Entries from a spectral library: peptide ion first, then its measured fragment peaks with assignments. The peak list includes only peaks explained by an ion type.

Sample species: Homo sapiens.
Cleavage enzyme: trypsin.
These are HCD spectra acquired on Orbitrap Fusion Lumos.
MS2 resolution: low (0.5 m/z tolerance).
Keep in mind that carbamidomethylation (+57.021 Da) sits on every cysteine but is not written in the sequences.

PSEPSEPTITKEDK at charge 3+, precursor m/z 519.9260
147.12 28 <y1>;
157.05 33 <a2>;
167.01 38 <b2-H2O>;
185.04 42 <b2>;
262.10 29 <y2>;
314.10 75 <b3>;
391.15 20 <y3>;
411.28 13 <b4>;
413.26 30 <b8^2>;
457.35 14 <y8-H2O^2>;
466.40 100 <y8^2>;
480.17 26 <b5-H2O>;
498.18 20 <b5>;
514.07 28 <precursor-H2O^3>;
609.20 25 <b6-H2O>;
620.25 78 <y5>;
621.29 27 <y5+i>;
622.77 60 <y11^2>;
627.19 50 <b6>;
628.20 22 <b6+i>;
678.45 19 <y12-H2O^2>;
697.30 13 <b13-H2O^2>;
733.31 42 <y6>;
734.28 24 <y6+i>;
807.35 20 <b8-H2O>;
808.32 13 <b8-H2O+i>;
825.33 71 <b8>;
826.27 23 <b8+i>;
834.38 38 <y7>;
835.37 23 <y7+i>;
913.48 15 <y8-H2O>;
931.44 91 <y8>;
932.40 47 <y8+i>;
1147.50 13 <y10>
Confidence in the match: 99%